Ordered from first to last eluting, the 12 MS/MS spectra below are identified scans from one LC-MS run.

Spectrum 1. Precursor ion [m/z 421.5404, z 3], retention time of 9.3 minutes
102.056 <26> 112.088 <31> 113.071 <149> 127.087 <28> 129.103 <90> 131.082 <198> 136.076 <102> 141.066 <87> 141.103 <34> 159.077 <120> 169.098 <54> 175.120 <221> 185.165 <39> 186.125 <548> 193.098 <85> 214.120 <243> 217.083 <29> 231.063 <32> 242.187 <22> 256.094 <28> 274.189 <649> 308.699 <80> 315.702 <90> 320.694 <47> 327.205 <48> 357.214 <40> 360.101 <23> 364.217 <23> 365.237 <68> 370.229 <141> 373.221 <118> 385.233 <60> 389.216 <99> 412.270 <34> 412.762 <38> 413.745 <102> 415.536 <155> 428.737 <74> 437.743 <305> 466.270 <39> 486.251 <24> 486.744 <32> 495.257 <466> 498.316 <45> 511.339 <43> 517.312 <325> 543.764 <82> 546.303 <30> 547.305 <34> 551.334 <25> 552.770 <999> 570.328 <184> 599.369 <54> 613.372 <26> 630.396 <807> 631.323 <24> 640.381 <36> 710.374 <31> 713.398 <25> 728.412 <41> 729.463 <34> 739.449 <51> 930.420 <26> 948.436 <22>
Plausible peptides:
1) GTDDEETIARR (0.99)
Theoretical neutral mass: 1261.5899 Da
Precursor mass error: +7.5 ppm
Intensity explained: 42%
Peak labels:
175.120  y1
308.699  y5++
373.221  y6++
437.743  y7++
495.257  y8++
552.770  y9++
159.077  b2
385.233  y3-NH3
498.316  y4-NH3
599.369  y5-NH3
728.412  y6-NH3
364.217  y6-H2O++
428.737  y7-H2O++
486.251  y8-H2O++
486.744  y8-NH3++
543.764  y9-H2O++
141.066  b2-H2O
256.094  b3-H2O
131.082  a2
415.536  precursor-H2O+++
217.083  int TD
231.063  int DD
102.056  imm(E)
112.088  imm(R-NH3)
Another precursor seems to contribute: NVIKDVR [z=2] - b2 214.120, y2 274.189, b3 327.205, y3 389.216, y4 517.312, b5 570.328, y5 630.396, y6 729.463

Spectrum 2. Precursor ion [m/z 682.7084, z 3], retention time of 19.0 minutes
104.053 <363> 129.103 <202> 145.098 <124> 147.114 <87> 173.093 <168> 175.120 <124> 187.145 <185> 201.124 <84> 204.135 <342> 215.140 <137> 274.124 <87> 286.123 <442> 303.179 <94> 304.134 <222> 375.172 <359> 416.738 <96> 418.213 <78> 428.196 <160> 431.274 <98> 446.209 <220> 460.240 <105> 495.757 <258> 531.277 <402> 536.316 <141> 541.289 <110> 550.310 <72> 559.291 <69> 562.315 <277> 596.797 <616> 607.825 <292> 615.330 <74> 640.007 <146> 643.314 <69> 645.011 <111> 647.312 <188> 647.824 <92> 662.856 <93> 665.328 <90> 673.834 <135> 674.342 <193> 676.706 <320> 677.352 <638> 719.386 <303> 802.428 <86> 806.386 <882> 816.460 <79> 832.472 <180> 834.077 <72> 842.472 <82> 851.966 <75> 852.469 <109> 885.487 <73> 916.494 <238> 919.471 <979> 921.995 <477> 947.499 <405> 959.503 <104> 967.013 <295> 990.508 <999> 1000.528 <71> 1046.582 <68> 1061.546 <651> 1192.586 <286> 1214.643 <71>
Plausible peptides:
1) LTEVRKDGTVDIFRPDGK (0.99)
Theoretical neutral mass: 2045.0906 Da
Precursor mass error: +6.3 ppm
Intensity explained: 28%
Peak labels:
147.114  y1
204.135  y2
719.386  y6
832.472  y7
416.738  y7++
947.499  y8
802.428  y14++
851.966  y15++
916.494  y16++
967.013  y17++
645.011  y17+++
215.140  b2
842.472  b7
550.310  b10++
1214.643  b11
607.825  b11++
921.995  b16++
129.103  y1-H2O
187.145  a2
676.706  precursor-H2O+++
852.469  y15++ 13C
Another precursor seems to contribute: ATMAALEDMKQR [z=2] - b2 173.093, y1 175.120, y2 303.179, b3 304.134, b4 375.172, y3 431.274, b5 446.209, b6 559.291, y4 562.315, y6 806.386, y7 919.471, y8 990.508, y9 1061.546, y10 1192.586

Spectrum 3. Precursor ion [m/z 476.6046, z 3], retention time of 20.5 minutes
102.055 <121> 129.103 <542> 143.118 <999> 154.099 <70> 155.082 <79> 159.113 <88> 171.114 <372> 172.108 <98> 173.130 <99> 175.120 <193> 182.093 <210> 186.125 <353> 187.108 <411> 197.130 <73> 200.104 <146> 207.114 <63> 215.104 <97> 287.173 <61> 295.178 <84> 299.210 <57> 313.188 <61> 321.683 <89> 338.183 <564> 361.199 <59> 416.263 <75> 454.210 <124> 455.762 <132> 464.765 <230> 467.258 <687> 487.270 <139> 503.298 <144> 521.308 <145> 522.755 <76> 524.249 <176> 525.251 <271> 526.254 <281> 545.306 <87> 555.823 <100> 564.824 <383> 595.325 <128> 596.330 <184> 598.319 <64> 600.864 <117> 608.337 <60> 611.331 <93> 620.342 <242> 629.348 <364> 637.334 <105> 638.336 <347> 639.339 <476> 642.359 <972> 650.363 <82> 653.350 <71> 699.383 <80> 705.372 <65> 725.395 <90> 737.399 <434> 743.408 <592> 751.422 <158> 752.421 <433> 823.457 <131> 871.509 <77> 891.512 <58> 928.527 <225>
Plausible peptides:
1) GLESLGKTPEQLR (0.99)
Theoretical neutral mass: 1426.7780 Da
Precursor mass error: +9.8 ppm
Intensity explained: 41%
Peak labels:
175.120  y1
416.263  y3
545.306  y4
642.359  y5
321.683  y5++
743.408  y6
871.509  y7
928.527  y8
464.765  y8++
521.308  y9++
564.824  y10++
629.348  y11++
171.114  b2
725.395  y6-H2O
455.762  y8-H2O++
555.823  y10-H2O++
620.342  y11-H2O++
143.118  a2
287.173  int GKT
299.210  int LGK
102.055  imm(E)

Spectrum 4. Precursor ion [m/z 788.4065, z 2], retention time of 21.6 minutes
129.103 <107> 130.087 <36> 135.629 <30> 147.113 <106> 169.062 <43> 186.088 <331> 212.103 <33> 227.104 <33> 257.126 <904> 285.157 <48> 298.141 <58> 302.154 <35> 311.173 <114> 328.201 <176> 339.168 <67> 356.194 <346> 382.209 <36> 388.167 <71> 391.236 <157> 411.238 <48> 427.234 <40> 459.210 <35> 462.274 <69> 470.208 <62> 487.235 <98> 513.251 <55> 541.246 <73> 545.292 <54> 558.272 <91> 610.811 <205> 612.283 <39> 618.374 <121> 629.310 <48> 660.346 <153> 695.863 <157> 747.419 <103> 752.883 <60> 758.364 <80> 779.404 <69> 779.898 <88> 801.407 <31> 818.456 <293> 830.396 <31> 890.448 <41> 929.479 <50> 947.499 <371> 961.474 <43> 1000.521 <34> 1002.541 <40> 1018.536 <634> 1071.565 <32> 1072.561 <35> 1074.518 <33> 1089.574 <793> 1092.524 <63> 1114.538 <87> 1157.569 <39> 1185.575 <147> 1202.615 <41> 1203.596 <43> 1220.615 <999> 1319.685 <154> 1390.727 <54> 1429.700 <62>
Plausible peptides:
1) ANAVMAAEAERAPFK (0.99)
Theoretical neutral mass: 1574.7875 Da
Precursor mass error: +6.9 ppm
Intensity explained: 88%
Peak labels:
147.113  y1
391.236  y3
462.274  y4
618.374  y5
747.419  y6
818.456  y7
947.499  y8
1018.536  y9
1089.574  y10
545.292  y10++
1220.615  y11
610.811  y11++
1319.685  y12
660.346  y12++
1390.727  y13
695.863  y13++
752.883  y14++
186.088  b2
257.126  b3
356.194  b4
487.235  b5
558.272  b6
629.310  b7
1114.538  b11
1185.575  b12
1429.700  b14
129.103  y1-H2O
130.087  y1-NH3
1000.521  y9-H2O
1071.565  y10-H2O
1202.615  y11-H2O
1203.596  y11-NH3
169.062  b2-NH3
339.168  b4-NH3
470.208  b5-NH3
541.246  b6-NH3
612.283  b7-NH3
328.201  a4
779.404  precursor-H2O++
779.898  precursor-NH3++
285.157  int NAV
302.154  int AVM
1072.561  y10-H2O 13C

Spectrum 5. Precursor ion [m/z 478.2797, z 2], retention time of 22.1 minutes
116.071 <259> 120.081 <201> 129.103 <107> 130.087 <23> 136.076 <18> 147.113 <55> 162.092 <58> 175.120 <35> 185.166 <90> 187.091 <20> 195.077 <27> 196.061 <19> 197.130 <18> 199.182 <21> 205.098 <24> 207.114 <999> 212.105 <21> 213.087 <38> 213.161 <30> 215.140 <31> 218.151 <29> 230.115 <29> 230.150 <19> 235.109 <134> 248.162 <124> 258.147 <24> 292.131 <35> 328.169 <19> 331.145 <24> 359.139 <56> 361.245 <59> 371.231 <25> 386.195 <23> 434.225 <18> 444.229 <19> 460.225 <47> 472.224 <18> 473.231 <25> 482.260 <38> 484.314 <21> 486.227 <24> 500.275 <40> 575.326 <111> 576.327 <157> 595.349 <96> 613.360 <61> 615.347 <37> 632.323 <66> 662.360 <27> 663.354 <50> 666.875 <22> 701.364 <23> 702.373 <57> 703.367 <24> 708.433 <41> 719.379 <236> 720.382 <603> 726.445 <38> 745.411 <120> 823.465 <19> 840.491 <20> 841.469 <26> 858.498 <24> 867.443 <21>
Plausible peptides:
1) ELKEIINP (0.95)
Theoretical neutral mass: 954.5386 Da
Precursor mass error: +6.5 ppm
Intensity explained: 16%
Peak labels:
116.071  y1
230.115  y2
371.231  b3
500.275  b4
613.360  b5
726.445  b6
840.491  b7
212.105  y2-H2O
213.087  y2-NH3
482.260  b4-H2O
595.349  b5-H2O
708.433  b6-H2O
823.465  b7-NH3
215.140  a2

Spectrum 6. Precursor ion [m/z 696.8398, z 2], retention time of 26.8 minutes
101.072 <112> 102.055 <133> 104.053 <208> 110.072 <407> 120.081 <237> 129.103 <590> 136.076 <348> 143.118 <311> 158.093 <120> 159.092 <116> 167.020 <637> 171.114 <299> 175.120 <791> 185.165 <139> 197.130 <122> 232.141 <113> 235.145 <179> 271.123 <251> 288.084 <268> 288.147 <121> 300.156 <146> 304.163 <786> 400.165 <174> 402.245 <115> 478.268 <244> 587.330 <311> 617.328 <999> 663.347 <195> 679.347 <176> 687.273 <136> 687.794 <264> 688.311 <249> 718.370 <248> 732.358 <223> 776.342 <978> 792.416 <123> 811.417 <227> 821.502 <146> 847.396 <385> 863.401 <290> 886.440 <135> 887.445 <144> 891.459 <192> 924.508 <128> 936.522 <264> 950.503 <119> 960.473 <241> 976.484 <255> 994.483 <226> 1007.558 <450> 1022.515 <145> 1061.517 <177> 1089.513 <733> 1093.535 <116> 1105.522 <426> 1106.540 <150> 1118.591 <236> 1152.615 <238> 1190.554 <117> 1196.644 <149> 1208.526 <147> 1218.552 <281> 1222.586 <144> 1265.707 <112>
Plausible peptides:
1) MRELMDALEER (0.99)
Theoretical neutral mass: 1391.6537 Da
Precursor mass error: +8.1 ppm
Intensity explained: 45%
Peak labels:
175.120  y1
304.163  y2
617.328  y5
732.358  y6
863.401  y7
976.484  y8
1105.522  y9
288.147  b2
776.342  b6
847.396  b7
960.473  b8
1089.513  b9
1218.552  b10
158.093  y1-NH3
300.156  y5-H2O++
271.123  b2-NH3
400.165  b3-NH3
1061.517  a9
1190.554  a10
102.055  imm(E)
104.053  imm(M)

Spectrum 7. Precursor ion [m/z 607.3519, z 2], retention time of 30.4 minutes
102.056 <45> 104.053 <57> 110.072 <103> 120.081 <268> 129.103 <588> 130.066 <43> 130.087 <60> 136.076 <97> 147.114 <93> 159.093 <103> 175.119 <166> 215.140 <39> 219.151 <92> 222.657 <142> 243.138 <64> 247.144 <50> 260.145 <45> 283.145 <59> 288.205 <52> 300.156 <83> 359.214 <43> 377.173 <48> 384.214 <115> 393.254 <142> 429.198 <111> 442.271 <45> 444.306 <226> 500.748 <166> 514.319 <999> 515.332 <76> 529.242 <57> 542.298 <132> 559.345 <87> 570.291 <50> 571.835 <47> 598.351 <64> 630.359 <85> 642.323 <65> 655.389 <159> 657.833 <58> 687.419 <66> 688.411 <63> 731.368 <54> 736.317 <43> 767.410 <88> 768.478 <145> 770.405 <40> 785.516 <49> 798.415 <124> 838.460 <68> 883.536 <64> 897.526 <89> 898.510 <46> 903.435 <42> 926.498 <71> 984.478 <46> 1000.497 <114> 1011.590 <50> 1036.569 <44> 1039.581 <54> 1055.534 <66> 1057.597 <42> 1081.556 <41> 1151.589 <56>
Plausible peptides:
1) ADLELLDRLR (0.99)
Theoretical neutral mass: 1212.6826 Da
Precursor mass error: +5.4 ppm
Intensity explained: 38%
Peak labels:
175.119  y1
288.205  y2
444.306  y3
393.254  y6++
514.319  y8++
571.835  y9++
300.156  b3
429.198  b4
926.498  b8
1039.581  b9
655.389  y5-NH3
768.478  y6-NH3
897.526  y7-NH3
1011.590  a9
598.351  precursor-H2O++
102.056  imm(E)
Another precursor seems to contribute: AARDDIVGWAHDVRGAI [z=3] - y5 515.332, b5 529.242, y6 630.359, b6 642.323, b8 798.415, y8 838.460, b10 1055.534, y10 1081.556

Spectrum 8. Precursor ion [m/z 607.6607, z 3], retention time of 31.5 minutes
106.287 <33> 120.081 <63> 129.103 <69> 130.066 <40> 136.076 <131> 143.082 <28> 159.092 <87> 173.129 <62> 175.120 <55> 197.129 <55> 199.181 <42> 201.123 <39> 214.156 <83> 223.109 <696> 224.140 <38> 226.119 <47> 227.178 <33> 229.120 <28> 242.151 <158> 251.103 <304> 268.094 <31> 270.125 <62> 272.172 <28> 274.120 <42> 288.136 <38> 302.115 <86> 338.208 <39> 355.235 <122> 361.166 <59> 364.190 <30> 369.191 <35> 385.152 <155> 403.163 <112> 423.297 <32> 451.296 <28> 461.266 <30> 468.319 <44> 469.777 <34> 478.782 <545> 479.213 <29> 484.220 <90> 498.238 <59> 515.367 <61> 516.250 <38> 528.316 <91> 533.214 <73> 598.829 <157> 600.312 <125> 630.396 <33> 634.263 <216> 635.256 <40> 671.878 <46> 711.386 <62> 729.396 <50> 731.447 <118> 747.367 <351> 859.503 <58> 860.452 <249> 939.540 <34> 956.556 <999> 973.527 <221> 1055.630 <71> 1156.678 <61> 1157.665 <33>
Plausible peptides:
1) SYIDWTVPQTDLKVR (0.99)
Theoretical neutral mass: 1819.9468 Da
Precursor mass error: +7.4 ppm
Intensity explained: 61%
Peak labels:
175.120  y1
515.367  y4
630.396  y5
731.447  y6
859.503  y7
956.556  y8
478.782  y8++
1055.630  y9
528.316  y9++
1156.678  y10
671.878  y11++
729.396  y12++
251.103  b2
364.190  b3
479.213  b4
939.540  y8-NH3
469.777  y8-H2O++
223.109  a2
173.129  int TV-CO
197.129  int VP
201.123  int TV
226.119  int PQ
229.120  int ID
270.125  int WT-H2O
274.120  int DW-CO
288.136  int WT
302.115  int DW
385.152  int DWT-H2O
403.163  int DWT
516.250  int IDWT
136.076  imm(Y)
159.092  imm(W)

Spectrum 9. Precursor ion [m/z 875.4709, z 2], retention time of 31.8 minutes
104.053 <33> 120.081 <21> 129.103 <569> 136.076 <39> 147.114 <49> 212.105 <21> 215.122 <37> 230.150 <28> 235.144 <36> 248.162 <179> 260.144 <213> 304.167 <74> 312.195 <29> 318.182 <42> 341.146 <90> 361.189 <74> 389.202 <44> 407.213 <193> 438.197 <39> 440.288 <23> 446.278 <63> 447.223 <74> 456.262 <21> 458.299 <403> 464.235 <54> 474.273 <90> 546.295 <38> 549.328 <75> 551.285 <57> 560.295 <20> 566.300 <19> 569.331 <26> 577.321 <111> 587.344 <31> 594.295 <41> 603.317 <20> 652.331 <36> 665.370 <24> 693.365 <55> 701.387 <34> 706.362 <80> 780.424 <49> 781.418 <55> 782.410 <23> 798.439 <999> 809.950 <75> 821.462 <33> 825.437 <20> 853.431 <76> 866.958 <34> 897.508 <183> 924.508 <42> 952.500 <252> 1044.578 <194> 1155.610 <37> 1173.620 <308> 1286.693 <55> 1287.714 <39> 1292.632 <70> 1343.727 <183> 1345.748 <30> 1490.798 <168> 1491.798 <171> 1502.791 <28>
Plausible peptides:
1) MKFGIEFVPNEPITK (0.99)
Theoretical neutral mass: 1748.9171 Da
Precursor mass error: +5.8 ppm
Intensity explained: 88%
Peak labels:
147.114  y1
248.162  y2
458.299  y4
587.344  y5
701.387  y6
798.439  y7
897.508  y8
1044.578  y9
1173.620  y10
1343.727  y12
1490.798  y13
809.950  y14++
260.144  b2
407.213  b3
464.235  b4
577.321  b5
706.362  b6
853.431  b7
952.500  b8
1292.632  b11
1502.791  b13
129.103  y1-H2O
230.150  y2-H2O
440.288  y4-H2O
569.331  y5-H2O
780.424  y7-H2O
781.418  y7-NH3
1155.610  y10-H2O
389.202  b3-H2O
560.295  b5-NH3
549.328  a5
825.437  a7
924.508  a8
866.958  precursor-NH3++
212.105  int PN
312.195  int PIT
318.182  int FGI
341.146  int PNE
438.197  int PNEP
446.278  int KFGI
447.223  int FGIE
551.285  int PNEPI
652.331  int PNEPIT
104.053  imm(M)
120.081  imm(F)
1491.798  y13 13C

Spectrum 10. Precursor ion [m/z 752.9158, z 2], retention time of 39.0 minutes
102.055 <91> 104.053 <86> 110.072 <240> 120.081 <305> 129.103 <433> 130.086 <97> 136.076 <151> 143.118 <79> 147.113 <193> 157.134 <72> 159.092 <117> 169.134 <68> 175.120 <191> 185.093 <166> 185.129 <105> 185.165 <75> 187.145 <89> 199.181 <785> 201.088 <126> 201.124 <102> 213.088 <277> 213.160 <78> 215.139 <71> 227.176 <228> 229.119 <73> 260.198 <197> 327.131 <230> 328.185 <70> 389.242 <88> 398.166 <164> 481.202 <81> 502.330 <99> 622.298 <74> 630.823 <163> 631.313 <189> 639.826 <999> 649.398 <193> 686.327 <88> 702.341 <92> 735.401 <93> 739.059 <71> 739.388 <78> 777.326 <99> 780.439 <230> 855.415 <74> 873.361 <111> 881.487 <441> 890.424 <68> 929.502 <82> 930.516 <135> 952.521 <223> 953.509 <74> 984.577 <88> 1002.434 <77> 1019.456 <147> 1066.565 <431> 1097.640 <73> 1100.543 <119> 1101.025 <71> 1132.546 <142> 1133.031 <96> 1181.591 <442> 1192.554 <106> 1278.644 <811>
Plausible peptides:
1) IIPDNATMFLELK (0.99)
Theoretical neutral mass: 1503.8007 Da
Precursor mass error: +10.9 ppm
Intensity explained: 66%
Peak labels:
147.113  y1
260.198  y2
389.242  y3
502.330  y4
649.398  y5
780.439  y6
881.487  y7
952.521  y8
1066.565  y9
1181.591  y10
1278.644  y11
639.826  y11++
227.176  b2
129.103  y1-H2O
130.086  y1-NH3
630.823  y11-H2O++
631.313  y11-NH3++
199.181  a2
185.093  int PD-CO
213.088  int PD
327.131  int PDN
398.166  int PDNA
102.055  imm(E)
104.053  imm(M)
120.081  imm(F)

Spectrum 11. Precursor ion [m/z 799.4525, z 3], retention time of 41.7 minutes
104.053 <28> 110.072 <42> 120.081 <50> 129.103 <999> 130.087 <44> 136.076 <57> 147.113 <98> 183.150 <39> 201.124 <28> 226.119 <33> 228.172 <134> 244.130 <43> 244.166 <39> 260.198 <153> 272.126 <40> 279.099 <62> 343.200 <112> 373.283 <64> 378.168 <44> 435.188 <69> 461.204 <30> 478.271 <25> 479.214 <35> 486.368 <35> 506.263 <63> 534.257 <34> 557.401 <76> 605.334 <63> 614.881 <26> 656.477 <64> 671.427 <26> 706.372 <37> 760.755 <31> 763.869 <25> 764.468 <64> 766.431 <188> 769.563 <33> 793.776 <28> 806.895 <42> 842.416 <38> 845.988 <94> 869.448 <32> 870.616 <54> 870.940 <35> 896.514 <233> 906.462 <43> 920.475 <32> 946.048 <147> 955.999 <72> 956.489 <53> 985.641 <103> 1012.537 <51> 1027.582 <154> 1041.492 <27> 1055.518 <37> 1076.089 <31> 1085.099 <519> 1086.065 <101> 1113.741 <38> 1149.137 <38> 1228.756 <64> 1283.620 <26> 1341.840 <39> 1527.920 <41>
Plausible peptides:
1) VKDYVTYGEIDKDTLVALILK (0.99)
Theoretical neutral mass: 2395.3250 Da
Precursor mass error: +4.4 ppm
Intensity explained: 86%
Peak labels:
147.113  y1
260.198  y2
373.283  y3
486.368  y4
557.401  y5
656.477  y6
769.563  y7
870.616  y8
985.641  y9
1113.741  y10
1228.756  y11
614.881  y11++
1341.840  y12
671.427  y12++
1527.920  y14
764.468  y14++
845.988  y15++
896.514  y16++
946.048  y17++
1027.582  y18++
1085.099  y19++
1149.137  y20++
766.431  y20+++
228.172  b2
343.200  b3
506.263  b4
605.334  b5
706.372  b6
869.448  b7
1055.518  b9
1283.620  b11
763.869  b13++
870.940  b15++
920.475  b16++
955.999  b17++
1012.537  b18++
129.103  y1-H2O
130.087  y1-NH3
1076.089  y19-H2O++
478.271  a4
793.776  precursor-NH3+++
201.124  int VT
244.130  int KD
279.099  int DY
378.168  int DYV
479.214  int DYVT
136.076  imm(Y)

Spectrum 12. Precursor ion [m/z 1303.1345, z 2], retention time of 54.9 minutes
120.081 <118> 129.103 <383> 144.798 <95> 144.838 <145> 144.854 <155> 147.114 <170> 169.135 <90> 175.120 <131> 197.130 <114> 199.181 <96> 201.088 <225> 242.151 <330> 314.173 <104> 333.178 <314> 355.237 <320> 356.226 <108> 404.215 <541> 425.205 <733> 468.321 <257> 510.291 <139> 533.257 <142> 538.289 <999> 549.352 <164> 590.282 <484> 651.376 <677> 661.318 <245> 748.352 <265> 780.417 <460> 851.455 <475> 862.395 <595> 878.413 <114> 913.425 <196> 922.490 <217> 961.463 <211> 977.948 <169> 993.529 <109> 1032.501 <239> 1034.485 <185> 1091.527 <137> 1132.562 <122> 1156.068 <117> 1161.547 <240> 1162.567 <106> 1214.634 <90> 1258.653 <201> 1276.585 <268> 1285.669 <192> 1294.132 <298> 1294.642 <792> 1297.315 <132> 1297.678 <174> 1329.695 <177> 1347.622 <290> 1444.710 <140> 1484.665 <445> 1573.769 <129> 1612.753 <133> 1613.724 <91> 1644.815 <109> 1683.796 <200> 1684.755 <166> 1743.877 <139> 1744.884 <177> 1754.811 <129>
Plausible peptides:
1) (-17.03)-QLAELLEAAAQHADEAVNSAGEAGEK (0.99)
Theoretical neutral mass: 2604.2304 Da
Precursor mass error: +9.2 ppm
Intensity explained: 76%
Peak labels:
147.114  y1
333.178  y3
404.215  y4
533.257  y5
590.282  y6
661.318  y7
748.352  y8
862.395  y9
961.463  y10
1032.501  y11
1161.547  y12
1276.585  y13
1347.622  y14
1484.665  y15
1754.811  y18
913.425  y19++
977.948  y20++
1034.485  y21++
425.205  b4
538.289  b5
651.376  b6
780.417  b7
851.455  b8
922.490  b9
993.529  b10
1258.653  b12
1329.695  b13
1444.710  b14
1573.769  b15
1644.815  b16
1743.877  b17
129.103  y1-H2O
197.130  a2
510.291  a5
1294.132  precursor-H2O++
201.088  int AE
314.173  int LAE
1294.642  precursor-H2O++ 13C
1744.884  b17 13C

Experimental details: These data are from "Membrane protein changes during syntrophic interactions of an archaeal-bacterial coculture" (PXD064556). The study covers Nitratidesulfovibrio vulgaris str. Hildenborough and Methanococcus maripaludis S2. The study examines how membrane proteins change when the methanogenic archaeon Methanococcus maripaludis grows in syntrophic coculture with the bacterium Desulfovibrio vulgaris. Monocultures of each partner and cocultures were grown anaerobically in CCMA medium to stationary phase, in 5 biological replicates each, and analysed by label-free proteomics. The sample: material: whole cells; medium: CCMA medium, anaerobic, 37 °C; time: stationary phase. enzyme=trypsin. Fragment spectra were generated by HCD and measured on Orbitrap Exploris 480.